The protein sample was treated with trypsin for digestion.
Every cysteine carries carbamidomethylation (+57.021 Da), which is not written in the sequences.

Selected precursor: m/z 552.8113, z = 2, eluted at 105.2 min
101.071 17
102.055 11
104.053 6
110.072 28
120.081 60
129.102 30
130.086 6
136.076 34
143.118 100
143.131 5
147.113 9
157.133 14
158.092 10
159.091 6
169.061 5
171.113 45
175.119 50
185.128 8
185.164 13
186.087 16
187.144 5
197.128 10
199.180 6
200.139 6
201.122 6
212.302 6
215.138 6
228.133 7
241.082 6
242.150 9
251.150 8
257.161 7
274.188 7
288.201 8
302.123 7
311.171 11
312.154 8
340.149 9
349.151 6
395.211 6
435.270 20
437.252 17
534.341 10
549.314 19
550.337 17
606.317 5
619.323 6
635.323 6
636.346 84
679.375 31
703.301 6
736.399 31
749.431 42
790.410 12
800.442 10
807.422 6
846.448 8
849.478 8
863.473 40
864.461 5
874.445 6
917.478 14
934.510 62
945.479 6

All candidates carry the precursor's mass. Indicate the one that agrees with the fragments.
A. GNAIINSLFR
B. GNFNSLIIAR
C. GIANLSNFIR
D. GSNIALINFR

Which one? C, GIANLSNFIR. Number of matched b and y ions: 4 for A, 1 for B, 10 for C and 2 for D.

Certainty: 99%
Annotated peaks:
* 175.119 = y1 +R
* 288.201 = y2 +I
* 435.270 = y3 +F
* 549.314 = y4 +N
* 636.346 = y5 +S
* 749.431 = y6 +L
* 863.473 = y7 +N
* 934.510 = y8 +A
* 171.113 = b2 +GI
* 242.150 = b3 +A
* 158.092 = y1-NH3
* 619.323 = y5-NH3
* 846.448 = y7-NH3
* 917.478 = y8-NH3
* 143.118 = a2
* 157.133 = internal-IA-CO
* 185.128 = internal-IA
* 186.087 = internal-AN
* 200.139 = internal-NL-CO
* 201.122 = internal-LS
* 228.133 = internal-NL
* 349.151 = internal-SNF
* 120.081 = Imm-F